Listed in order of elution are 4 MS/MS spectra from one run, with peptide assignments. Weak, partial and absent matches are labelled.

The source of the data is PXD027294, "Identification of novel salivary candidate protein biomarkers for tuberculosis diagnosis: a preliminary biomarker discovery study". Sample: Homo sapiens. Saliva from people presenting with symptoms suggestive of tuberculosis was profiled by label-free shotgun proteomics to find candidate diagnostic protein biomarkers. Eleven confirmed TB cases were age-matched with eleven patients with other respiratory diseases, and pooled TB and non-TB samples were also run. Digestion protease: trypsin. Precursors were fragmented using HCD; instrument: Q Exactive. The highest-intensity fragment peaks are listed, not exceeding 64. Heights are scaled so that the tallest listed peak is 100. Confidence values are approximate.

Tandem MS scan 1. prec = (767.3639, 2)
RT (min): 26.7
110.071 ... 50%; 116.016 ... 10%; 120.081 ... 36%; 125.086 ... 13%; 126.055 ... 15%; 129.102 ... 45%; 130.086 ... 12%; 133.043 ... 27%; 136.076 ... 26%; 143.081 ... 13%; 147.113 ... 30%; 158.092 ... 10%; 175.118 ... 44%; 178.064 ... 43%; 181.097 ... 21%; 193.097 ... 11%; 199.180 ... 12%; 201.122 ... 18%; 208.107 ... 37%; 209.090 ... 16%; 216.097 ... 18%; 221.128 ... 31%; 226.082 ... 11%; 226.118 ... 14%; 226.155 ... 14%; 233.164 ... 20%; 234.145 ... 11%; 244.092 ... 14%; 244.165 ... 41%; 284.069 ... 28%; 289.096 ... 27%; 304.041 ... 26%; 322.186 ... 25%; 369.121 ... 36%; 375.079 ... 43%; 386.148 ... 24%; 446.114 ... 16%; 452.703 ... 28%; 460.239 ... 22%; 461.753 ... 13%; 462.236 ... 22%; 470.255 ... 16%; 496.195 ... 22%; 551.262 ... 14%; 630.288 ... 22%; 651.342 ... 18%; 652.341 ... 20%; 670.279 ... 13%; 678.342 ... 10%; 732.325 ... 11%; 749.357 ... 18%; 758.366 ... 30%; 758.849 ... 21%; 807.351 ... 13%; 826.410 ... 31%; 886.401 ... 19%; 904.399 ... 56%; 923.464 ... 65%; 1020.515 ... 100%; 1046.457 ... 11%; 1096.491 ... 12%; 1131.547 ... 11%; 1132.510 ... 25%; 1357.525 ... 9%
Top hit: QPC(cam)QPPPVC(cam)PT(fo)PK 90%
Marked peaks: 129.102 y1-H2O | 130.086 y1-NH3 | 133.043 imm(C(cam)) | 147.113 y1 | 208.107 b2-H2O | 209.090 b2-NH3 | 226.118 b2 | 226.155 y2-H2O | 244.165 y2 | 369.121 b3-NH3 | 386.148 b3 | 462.236 y8^2+ | 470.255 y4 | 496.195 b4-H2O | 551.262 int(PPPVC(cam)) | 630.288 y5 | 758.849 p-NH3^2+ | 826.410 y7 | 923.464 y8 | 1020.515 y9 | 1046.457 b9-H2O | 1131.547 y10-NH3

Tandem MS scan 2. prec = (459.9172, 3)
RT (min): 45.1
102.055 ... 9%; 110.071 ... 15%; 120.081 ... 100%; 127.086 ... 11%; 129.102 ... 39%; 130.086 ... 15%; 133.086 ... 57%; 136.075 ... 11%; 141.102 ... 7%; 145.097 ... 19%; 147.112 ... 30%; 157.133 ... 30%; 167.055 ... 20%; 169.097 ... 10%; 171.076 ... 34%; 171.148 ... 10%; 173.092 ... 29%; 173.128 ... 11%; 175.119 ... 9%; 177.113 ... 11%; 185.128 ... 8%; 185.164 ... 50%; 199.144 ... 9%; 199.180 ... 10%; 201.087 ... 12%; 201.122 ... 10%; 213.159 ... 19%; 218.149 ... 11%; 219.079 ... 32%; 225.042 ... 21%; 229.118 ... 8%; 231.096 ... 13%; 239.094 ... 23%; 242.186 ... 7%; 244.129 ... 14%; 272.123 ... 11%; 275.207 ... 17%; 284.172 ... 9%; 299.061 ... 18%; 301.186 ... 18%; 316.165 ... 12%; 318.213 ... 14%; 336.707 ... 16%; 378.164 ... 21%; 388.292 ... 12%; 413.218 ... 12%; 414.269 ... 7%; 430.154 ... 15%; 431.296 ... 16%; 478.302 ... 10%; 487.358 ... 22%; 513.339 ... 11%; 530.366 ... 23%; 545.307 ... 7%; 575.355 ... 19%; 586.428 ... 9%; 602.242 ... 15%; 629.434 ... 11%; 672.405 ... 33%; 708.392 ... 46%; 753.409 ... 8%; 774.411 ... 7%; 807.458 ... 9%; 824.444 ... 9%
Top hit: TAAENDFVVLK(carb)K 90%
Marked peaks: 102.055 imm(E) | 120.081 imm(F) | 129.102 y1-H2O | 130.086 y1-NH3 | 145.097 a2 | 147.112 y1 | 173.092 b2 | 244.129 b3 | 272.123 int(AAE) | 301.186 y2-NH3 | 318.213 y2 | 414.269 y3-NH3 | 430.154 int(AEND) | 431.296 y3 | 513.339 y4-NH3 | 530.366 y4 | 602.242 b6 | 629.434 y5

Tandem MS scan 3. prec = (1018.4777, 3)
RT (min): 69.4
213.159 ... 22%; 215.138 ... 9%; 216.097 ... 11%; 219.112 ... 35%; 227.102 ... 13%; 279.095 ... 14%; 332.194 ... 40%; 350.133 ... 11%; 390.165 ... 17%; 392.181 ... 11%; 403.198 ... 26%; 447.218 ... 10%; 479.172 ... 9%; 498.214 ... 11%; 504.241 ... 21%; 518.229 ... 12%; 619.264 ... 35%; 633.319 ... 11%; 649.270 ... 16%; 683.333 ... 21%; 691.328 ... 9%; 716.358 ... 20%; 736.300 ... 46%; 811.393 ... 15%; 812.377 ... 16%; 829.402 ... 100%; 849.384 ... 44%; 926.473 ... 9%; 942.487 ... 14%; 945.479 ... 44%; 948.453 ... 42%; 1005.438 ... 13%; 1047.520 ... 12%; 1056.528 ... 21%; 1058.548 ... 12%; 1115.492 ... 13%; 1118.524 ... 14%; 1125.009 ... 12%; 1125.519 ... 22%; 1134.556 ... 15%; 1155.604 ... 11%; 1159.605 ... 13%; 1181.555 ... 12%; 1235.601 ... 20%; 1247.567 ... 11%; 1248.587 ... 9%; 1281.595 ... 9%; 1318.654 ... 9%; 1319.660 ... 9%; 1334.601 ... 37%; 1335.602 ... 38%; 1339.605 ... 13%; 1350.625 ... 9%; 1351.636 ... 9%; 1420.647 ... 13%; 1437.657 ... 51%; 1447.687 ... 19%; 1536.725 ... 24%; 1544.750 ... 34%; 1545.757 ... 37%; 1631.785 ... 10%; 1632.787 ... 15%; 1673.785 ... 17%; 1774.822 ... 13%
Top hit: VLYDAELSQMQTHVSDTSVVLSMDNNR at M+1 85%
Marked peaks: 213.159 b2 | 350.133 int(YDA) | 392.181 int(LYD) | 403.198 y3 | 479.172 int(YDAE) | 498.214 int(MQTH) | 518.229 y4 | 649.270 y5 | 691.328 b6 | 736.300 y6 | 849.384 y7 | 948.453 y8 | 1047.520 y9 | 1125.009 y20^2+ | 1125.519 y20^2+ isotope | 1134.556 y10 | 1181.555 y21^2+ | 1235.601 y11 | 1281.595 y23^2+ | 1350.625 y12 | 1351.636 y12 isotope | 1420.647 y25^2+ | 1437.657 y13 | 1536.725 y14 | 1673.785 y15 | 1774.822 y16

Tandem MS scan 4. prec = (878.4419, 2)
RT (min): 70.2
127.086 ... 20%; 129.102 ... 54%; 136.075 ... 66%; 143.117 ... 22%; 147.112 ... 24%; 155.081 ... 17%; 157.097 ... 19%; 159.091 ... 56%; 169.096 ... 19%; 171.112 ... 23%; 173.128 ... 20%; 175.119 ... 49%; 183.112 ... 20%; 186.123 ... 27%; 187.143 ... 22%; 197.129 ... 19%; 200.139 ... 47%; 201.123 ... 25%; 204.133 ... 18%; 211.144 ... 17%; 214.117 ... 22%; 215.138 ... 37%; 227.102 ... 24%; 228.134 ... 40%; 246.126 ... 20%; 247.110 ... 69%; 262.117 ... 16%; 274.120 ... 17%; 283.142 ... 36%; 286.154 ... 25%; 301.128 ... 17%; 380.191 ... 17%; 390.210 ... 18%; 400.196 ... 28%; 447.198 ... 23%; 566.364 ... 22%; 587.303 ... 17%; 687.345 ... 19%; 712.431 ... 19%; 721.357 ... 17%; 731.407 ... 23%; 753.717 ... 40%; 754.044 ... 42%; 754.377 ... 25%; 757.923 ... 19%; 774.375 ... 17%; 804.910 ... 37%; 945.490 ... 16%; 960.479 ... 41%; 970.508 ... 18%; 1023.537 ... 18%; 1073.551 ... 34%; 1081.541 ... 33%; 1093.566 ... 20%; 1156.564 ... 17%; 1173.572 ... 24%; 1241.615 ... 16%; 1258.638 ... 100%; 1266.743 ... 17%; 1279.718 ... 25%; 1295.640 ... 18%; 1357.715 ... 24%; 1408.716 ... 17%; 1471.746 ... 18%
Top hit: TLADHLGMIAGGTGITPM 70%
Marked peaks: 187.143 a2 | 197.129 b2-H2O | 215.138 b2 | 247.110 y2 | 1023.537 b10 | 1295.640 b14 | 1408.716 b15